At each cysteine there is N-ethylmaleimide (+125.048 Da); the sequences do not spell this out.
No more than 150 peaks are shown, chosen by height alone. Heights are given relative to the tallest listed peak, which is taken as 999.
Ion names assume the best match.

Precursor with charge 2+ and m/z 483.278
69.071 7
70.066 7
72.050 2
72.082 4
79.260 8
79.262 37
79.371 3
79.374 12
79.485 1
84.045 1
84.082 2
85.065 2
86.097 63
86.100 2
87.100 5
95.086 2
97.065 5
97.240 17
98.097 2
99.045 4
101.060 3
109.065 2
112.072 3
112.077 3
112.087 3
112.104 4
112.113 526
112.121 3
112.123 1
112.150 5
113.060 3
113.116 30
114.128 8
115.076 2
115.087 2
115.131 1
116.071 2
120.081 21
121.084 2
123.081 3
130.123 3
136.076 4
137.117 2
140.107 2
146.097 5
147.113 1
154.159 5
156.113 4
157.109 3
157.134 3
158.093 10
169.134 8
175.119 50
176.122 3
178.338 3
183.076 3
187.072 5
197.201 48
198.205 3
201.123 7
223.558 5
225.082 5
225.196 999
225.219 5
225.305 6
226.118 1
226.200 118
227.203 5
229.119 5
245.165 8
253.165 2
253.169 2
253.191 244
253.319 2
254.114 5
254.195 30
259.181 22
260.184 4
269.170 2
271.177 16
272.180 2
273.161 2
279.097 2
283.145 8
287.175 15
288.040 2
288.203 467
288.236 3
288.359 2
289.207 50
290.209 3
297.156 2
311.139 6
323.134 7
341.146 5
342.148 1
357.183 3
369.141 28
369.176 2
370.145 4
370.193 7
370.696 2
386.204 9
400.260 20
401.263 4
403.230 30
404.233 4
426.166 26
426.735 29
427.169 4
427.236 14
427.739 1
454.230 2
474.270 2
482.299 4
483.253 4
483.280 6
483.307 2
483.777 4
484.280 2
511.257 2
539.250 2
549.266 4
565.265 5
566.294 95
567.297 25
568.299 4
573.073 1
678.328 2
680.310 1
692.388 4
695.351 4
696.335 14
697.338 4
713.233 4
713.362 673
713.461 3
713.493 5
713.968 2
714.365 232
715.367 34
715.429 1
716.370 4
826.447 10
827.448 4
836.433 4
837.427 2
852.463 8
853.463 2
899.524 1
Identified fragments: 175.119: y1; 288.203: y2; 403.230: y3; 566.294: y4; 713.362: y5; 357.183: y5++; 826.447: y6; 140.107: b1; 253.191: b2; 400.260: b3; 157.109: y1-H2O; 158.093: y1-NH3; 271.177: y2-NH3; 386.204: y3-NH3; 549.266: y4-NH3; 695.351: y5-H2O; 696.335: y5-NH3; 112.113: a1; 225.196: a2; 474.270: p-H2O++; 483.280: p++; 201.123: internal DL-CO; 229.119: internal DL; 279.097: internal YD; 283.145: internal FY-CO; 311.139: internal FY; 426.166: internal FYD; 539.250: internal IFYD; 86.097: imm(L/I); 112.087: imm(R-NH3); 120.081: imm(F); 136.076: imm(Y); 87.100: imm(L/I) 13C; 121.084: imm(F) 13C; 176.122: y1 13C; 254.195: b2 13C; 272.180: y2-NH3 13C; 289.207: y2 13C; 290.209: y2 13C2; 401.263: b3 13C; 404.233: y3 13C; 427.169: internal FYD 13C; 483.777: p++ 13C; 484.280: p++ 13C2; 567.297: y4 13C; 568.299: y4 13C2; 697.338: y5-NH3 13C; 827.448: y6 13C
Candidate peptides: {"[+26.0157]-LIFYDLR": 0.85, "other": 0.15}
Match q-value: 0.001 | Precursor neutral mass: 964.541 Da | Residues whose order the peaks leave open: none

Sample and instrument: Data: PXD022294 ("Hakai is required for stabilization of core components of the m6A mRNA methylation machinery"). The sample is from Drosophila melanogaster. Experimental condition: strain: S2R+; material: cells; silac mix: Hakai knockdown (heavy) vs lacZ control knockdown (light), forward. Cleavage enzyme: trypsin. Instrument = Q Exactive Plus; fragmentation = HCD.